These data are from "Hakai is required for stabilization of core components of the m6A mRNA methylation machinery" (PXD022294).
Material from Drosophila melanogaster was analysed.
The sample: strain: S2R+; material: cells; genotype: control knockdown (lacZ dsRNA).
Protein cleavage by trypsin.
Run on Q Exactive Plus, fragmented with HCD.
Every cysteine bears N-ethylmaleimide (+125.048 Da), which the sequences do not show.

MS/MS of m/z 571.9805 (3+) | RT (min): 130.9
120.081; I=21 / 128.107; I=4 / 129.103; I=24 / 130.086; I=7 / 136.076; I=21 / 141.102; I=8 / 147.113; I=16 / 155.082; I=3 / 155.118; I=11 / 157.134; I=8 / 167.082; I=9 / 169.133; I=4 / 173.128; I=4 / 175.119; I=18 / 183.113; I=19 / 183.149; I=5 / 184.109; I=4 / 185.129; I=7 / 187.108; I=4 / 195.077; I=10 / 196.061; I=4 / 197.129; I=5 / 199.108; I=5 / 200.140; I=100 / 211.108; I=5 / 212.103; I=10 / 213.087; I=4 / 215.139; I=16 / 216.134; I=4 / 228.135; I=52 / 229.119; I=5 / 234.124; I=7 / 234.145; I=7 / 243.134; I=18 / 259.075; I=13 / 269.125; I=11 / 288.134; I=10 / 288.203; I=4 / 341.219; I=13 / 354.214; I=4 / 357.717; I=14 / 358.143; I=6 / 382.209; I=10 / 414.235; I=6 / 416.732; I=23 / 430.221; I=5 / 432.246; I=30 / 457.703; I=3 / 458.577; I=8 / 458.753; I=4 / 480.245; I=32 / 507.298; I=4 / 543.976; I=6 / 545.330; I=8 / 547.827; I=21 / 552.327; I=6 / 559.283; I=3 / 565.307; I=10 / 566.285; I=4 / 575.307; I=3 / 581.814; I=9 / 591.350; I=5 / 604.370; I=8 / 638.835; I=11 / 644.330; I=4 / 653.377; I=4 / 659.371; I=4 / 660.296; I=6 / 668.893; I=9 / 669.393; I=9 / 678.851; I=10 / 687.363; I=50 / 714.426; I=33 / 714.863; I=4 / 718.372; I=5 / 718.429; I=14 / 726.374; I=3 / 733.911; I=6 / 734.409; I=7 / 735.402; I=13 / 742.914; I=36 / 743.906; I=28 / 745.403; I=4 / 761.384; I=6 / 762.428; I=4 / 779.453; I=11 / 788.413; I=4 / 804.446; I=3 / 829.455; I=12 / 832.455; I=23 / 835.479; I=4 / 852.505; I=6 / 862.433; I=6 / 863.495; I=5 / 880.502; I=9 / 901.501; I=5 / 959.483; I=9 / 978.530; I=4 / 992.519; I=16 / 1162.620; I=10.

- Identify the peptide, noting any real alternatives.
    NILPNGLYDPNSKIR 0.99

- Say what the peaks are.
  a2 = 200.140, b2 = 228.135, y12^2 = 687.363, y6 = 714.426, y13^2 = 743.906, imm. Y = 136.076, y1 = 175.119, y8 = 992.519, y6^2 = 357.717, b3 = 341.219, y7 = 829.455, PNG internal = 269.125, y11^2 = 638.835, y12-NH3^2 = 678.851, y10 = 1162.620, LPNG internal = 382.209, y10^2 = 581.814, y12^3 = 458.577, PNGLYD internal = 660.296, b2-NH3 = 211.108, y2 = 288.203
Apparently also in the isolation window: LAPTWEDLAK [z=2] - y1 = 147.113, b2 = 185.129, y5 = 575.307, y6 = 761.384, y7 = 862.433, y8 = 959.483